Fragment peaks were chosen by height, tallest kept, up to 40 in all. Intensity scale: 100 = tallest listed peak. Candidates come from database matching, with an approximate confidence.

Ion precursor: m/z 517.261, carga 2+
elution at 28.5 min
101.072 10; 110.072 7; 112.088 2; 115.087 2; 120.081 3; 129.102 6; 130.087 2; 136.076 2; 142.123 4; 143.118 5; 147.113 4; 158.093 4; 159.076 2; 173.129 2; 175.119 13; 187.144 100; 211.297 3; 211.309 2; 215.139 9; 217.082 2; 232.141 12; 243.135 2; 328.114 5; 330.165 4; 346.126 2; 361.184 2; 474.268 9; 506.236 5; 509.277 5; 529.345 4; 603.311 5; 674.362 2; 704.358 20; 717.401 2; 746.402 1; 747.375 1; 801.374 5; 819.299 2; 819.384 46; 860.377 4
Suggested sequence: TIDTELEGR
Reliability: 99%
Modifications: none; Molecular formula: C42H72N12O18; Calculated mass: 1032.5088 Da; Share of listed intensity explained: 75%; Bonds covered: 7 of 8; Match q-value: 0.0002; Specificity: one end was not made by the enzyme; Order taken from the database: T1-I2
Labelled peaks: 175.119 y1+, 232.141 y2+, 361.184 y3+, 474.268 y4+, 603.311 y5+, 704.358 y6+, 819.384 y7+, 215.139 b2+, 330.165 b3+, 158.093 y1-NH3+, 801.374 y7-H2O+, 187.144 a2+, 217.082 DT internal, 243.135 EL internal, 328.114 DTE-H2O internal, 346.126 DTE internal, 112.088 immonium R-NH3

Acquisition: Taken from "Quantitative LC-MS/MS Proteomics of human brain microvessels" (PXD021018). Taxonomy: Homo sapiens. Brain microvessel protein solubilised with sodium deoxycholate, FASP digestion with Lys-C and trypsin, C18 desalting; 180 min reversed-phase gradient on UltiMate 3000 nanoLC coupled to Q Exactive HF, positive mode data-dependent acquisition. Experimental condition: material: brain microvessels; extract: tryptic peptides (FASP). Protein digestion was performed with trypsin. Fragmentation: HCD; instrument: Q Exactive HF.